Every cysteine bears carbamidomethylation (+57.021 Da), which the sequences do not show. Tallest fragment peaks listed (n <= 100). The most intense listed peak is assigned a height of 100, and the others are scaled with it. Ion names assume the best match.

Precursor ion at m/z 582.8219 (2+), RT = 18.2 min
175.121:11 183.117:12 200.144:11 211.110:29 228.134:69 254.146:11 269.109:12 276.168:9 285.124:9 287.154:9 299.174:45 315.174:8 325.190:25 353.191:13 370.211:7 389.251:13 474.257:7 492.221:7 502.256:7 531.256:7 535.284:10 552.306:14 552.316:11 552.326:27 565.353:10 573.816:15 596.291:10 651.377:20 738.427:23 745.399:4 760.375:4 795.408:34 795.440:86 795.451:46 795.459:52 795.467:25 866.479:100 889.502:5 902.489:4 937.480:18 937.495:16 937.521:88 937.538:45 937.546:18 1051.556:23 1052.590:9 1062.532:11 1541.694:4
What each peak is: 175.121 is y1, 276.168 is y2, 389.251 is y3, 552.316 is y4, 651.377 is y5, 738.427 is y6, 795.440 is y7, 866.479 is y8, 937.521 is y9, 1051.556 is y10, 228.134 is b2, 299.174 is b3, 370.211 is b4, 535.284 is y4-NH3, 211.110 is b2-NH3, 200.144 is a2, 573.816 is p-H2O 2+
Best hit: LNAAGSVYLTR
How sure: very high, 99%
Modifications: none
Formula: C51H85N15O16
Calculated mass: 1163.6299 Da
Intensity explained: 54%
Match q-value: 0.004
Neutral mass: 1163.629 Da
Order not shown by the fragments: none

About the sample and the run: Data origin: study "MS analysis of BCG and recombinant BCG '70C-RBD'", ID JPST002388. The sample: organism: Mycobacterium bovis BCG; medium: Sauton medium; extract: SDS-PAGE gel band, in-gel trypsin digest. Digestion: trypsin. Acquired on TripleTOF 5600.